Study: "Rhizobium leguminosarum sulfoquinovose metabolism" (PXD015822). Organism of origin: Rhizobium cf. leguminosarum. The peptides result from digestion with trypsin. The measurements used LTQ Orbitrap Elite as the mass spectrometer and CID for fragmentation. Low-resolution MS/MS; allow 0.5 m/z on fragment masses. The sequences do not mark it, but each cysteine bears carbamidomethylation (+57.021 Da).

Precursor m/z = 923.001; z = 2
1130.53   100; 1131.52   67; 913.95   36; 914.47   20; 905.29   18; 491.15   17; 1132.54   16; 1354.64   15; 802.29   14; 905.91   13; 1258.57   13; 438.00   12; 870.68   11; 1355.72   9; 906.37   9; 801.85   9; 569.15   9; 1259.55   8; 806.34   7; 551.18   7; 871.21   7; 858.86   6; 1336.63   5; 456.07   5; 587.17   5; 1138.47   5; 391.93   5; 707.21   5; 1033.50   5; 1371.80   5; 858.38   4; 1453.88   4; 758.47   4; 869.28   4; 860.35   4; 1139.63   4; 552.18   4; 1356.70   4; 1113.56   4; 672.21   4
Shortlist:
- EISGSLKPGAVVTDVGSTK, probability 99%
Elemental formula: C79H137N21O29
Theoretical neutral mass: 1843.9891 Da
Intensity explained: 74%
Bonds covered: 13 of 18
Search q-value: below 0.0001
Order not fixed by the main ion series: G4-S5, T13-D14, G16-K19
Peak annotations: [(1130.53, "y12"), (1131.52, "y12+i"), (913.95, "p-18(2+)"), (905.29, "y9"), (491.15, "y5"), (1354.64, "b14"), (802.29, "y17(2+)"), (1258.57, "y13"), (1355.72, "b14+i"), (569.15, "b6-18"), (1259.55, "y13+i"), (806.34, "y8"), (858.86, "y18(2+)"), (1336.63, "b14-18"), (456.07, "b5-18"), (587.17, "b6"), (1138.47, "b12"), (707.21, "y7"), (1033.50, "y11"), (1371.80, "y14"), (1453.88, "b15"), (758.47, "y16(2+)"), (869.28, "b9"), (1139.63, "b12+i"), (1113.56, "y12-17")]